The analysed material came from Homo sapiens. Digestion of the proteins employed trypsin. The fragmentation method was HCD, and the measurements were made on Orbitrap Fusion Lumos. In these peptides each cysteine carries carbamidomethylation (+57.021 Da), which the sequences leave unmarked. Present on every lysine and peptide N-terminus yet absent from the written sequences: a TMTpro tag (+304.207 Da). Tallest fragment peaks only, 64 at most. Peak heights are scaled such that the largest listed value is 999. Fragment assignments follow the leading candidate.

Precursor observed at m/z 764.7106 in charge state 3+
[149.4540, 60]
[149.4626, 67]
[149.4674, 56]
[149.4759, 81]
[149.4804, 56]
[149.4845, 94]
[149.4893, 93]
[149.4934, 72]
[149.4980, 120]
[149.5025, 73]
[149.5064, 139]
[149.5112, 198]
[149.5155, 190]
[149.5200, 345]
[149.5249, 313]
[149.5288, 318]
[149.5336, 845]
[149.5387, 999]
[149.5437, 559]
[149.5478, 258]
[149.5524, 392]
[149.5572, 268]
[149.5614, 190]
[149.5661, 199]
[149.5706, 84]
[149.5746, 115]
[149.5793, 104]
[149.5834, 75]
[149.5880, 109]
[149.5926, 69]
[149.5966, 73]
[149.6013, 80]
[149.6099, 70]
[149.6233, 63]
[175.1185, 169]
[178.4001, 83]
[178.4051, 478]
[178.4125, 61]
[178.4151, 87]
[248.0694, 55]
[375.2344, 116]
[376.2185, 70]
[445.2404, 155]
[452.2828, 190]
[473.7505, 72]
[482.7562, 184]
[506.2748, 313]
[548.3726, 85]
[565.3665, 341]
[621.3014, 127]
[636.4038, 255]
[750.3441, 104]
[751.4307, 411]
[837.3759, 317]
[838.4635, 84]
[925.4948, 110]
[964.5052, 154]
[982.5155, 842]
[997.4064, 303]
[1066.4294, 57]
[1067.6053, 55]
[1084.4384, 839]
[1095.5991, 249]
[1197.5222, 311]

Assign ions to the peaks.
175.12: y_1
375.23: y_3
506.27: y_4
621.30: y_5
750.34: y_6
837.38: y_7
997.41: y_8
1084.44: y_9
1197.52: y_10
452.28: b_1
565.37: b_2
636.40: b_3
751.43: b_4
838.46: b_5
925.49: b_6
982.52: b_7
1095.60: b_8
1066.43: y_9-H2O
964.51: b_7-H2O
1067.61: a_8

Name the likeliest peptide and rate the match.
FLADSSGLLSCSEDMSIR [0.99]

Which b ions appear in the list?
b1, b2, b3, b4, b5, b6, b7 and b8.

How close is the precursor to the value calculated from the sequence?
The theoretical value, m/z 764.7106, yields a relative error of +0.1 ppm.

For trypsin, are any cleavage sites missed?
No missed cleavages.

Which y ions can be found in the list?
y1, y3, y4, y5, y6, y7, y8, y9 and y10.